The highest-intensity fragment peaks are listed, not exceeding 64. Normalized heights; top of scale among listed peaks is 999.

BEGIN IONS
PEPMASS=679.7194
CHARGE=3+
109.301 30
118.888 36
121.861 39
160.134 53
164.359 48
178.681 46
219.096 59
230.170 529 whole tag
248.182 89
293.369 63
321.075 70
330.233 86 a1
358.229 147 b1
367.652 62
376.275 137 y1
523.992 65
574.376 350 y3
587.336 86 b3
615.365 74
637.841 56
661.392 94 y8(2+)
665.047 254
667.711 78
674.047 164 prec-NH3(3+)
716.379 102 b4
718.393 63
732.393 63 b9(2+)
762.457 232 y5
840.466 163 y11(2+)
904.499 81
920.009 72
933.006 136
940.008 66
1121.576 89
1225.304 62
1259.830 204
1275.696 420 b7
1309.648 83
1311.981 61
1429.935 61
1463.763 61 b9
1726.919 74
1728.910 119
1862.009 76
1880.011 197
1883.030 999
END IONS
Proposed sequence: (tmt)-QTQESK(tmt)N(deam)STPTK(tmt) - high
Monoisotopic mass: 2036.1358 Da | Precursor mass error: +0.3 ppm | Share of listed intensity explained: 42% | Bond coverage: 6 of 11 | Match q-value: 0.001 | From protein: Echinoderm microtubule-associated protein-like 4 (EML4, A0A8C0TUU9) | Location: 173-184 | Order not fixed by the main ion series: T2-Q3, S5-N7, S8-T9, P10-T11

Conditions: Sample from Canis lupus familiaris. The sample: strain: MDCK-II. Peptides were generated by digestion with trypsin. MS/MS acquired on Orbitrap Fusion Lumos.